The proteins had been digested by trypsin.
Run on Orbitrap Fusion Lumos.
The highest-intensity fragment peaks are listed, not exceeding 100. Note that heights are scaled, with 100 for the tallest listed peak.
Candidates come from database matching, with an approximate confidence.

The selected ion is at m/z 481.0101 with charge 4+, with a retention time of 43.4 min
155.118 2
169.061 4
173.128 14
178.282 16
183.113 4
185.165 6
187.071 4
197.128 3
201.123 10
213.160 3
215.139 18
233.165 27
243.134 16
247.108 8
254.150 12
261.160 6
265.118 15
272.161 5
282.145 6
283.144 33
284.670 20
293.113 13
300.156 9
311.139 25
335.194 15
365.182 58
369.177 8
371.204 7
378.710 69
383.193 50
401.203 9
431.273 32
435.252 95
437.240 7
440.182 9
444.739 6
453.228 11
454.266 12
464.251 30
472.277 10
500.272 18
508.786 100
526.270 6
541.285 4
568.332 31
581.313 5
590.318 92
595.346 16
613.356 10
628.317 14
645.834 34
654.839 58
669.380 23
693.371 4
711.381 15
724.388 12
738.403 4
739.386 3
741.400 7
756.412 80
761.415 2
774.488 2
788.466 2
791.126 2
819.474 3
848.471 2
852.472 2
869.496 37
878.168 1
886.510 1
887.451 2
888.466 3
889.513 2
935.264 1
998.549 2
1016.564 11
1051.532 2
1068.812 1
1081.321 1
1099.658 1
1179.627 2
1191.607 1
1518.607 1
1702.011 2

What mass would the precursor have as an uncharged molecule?
Result 1920.011 Da; calc: (m/z − 1.00728) × 4.

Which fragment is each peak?
169.061 = b2-H2O | 173.128 = int(TV-CO) | 183.113 = int(TV-H2O) | 185.165 = int(VL-CO) | 187.071 = b2 | 197.128 = int(LT-H2O) | 201.123 = int(TV) | 213.160 = int(VL) | 215.139 = int(LT) | 233.165 = int(FI-CO) | 243.134 = int(LE) | 261.160 = int(FI) | 265.118 = int(EY-CO) | 272.161 = a3 | 282.145 = b3-H2O | 283.144 = int(YF-CO) | 284.670 = y5++ | 293.113 = int(EY) | 300.156 = b3 | 311.139 = int(YF) | 335.194 = y6++ | 378.710 = y7++ | 383.193 = b4-H2O | 401.203 = b4 | 431.273 = y4 | 435.252 = y8++ | 440.182 = int(EYF) | 472.277 = a5 | 500.272 = b5 | 508.786 = y9++ | 568.332 = y5 | 581.313 = y10-H2O++ | 590.318 = y10++ | 595.346 = b6-H2O | 613.356 = b6 | 645.834 = y11-H2O++ | 654.839 = y11++ | 669.380 = y6 | 711.381 = y12++ | 724.388 = b7-H2O | 738.403 = y7-H2O | 739.386 = y7-NH3 | 756.412 = y7 | 852.472 = y8-NH3 | 869.496 = y8 | 887.451 = b8-H2O | 998.549 = y9-H2O | 1016.564 = y9 | 1179.627 = y10

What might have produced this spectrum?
{"EGLTVLEYFISTHGARK": "firm"}